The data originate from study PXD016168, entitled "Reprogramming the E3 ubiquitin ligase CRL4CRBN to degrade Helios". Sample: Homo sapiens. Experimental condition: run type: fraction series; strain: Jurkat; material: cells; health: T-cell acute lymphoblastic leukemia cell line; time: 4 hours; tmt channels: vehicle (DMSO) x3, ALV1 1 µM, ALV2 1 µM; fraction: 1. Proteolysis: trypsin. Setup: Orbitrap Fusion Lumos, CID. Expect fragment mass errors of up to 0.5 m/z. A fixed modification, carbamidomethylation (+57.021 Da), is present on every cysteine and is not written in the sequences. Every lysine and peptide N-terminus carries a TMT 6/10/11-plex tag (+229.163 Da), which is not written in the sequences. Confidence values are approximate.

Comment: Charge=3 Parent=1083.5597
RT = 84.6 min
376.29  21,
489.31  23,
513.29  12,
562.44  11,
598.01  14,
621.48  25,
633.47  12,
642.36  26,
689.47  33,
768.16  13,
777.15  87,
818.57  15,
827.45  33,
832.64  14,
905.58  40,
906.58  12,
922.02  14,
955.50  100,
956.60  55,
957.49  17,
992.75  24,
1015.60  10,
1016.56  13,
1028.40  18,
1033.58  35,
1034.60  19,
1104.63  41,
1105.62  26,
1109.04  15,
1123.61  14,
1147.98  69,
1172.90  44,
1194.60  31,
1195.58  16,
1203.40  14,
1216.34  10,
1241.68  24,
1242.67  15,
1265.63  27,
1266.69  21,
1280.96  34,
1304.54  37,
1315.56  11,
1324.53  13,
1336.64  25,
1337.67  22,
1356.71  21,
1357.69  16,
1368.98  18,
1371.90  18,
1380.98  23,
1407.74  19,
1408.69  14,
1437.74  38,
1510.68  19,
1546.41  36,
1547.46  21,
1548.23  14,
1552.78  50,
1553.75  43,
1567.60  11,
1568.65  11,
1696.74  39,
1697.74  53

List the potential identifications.
* PSVEGQQPAAAAACEPVDHAQSESILK, 99%

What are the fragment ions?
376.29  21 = y1,
489.31  23 = y2,
513.29  12 = b3,
562.44  11 = b9++,
598.01  14 = ?,
621.48  25 = y9++,
633.47  12 = b11++,
642.36  26 = b4,
689.47  33 = y4,
768.16  13 = ?,
777.15  87 = y12++,
818.57  15 = y5,
827.45  33 = b6,
832.64  14 = y13-H2O++,
905.58  40 = y6,
906.58  12 = y6 13C,
922.02  14 = ?,
955.50  100 = b7,
956.60  55 = b7 13C,
957.49  17 = ?,
992.75  24 = y16++,
1015.60  10 = y7-H2O,
1016.56  13 = y7-NH3,
1028.40  18 = y17++,
1033.58  35 = y7,
1034.60  19 = y7 13C,
1104.63  41 = y8,
1105.62  26 = y8 13C,
1109.04  15 = ?,
1123.61  14 = b9,
1147.98  69 = y20++,
1172.90  44 = b21++,
1194.60  31 = b10,
1195.58  16 = b10 13C,
1203.40  14 = ?,
1216.34  10 = b22++,
1241.68  24 = y9,
1242.67  15 = y9 13C,
1265.63  27 = b11,
1266.69  21 = b11 13C,
1280.96  34 = b23++,
1304.54  37 = y23++,
1315.56  11 = b24-NH3++ or b24-H2O++,
1324.53  13 = b24++,
1336.64  25 = b12,
1337.67  22 = b12 13C,
1356.71  21 = y10,
1357.69  16 = y10 13C,
1368.98  18 = y24++,
1371.90  18 = ?,
1380.98  23 = b25++,
1407.74  19 = b13,
1408.69  14 = b13 13C,
1437.74  38 = ?,
1510.68  19 = ?,
1546.41  36 = ?,
1547.46  21 = ?,
1548.23  14 = ?,
1552.78  50 = y12,
1553.75  43 = y12 13C,
1567.60  11 = ?,
1568.65  11 = ?,
1696.74  39 = b15,
1697.74  53 = ?

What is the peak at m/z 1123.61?
At m/z 1123.61: b9, corresponding to the first 9 residues (PSVEGQQPA), charge 1+.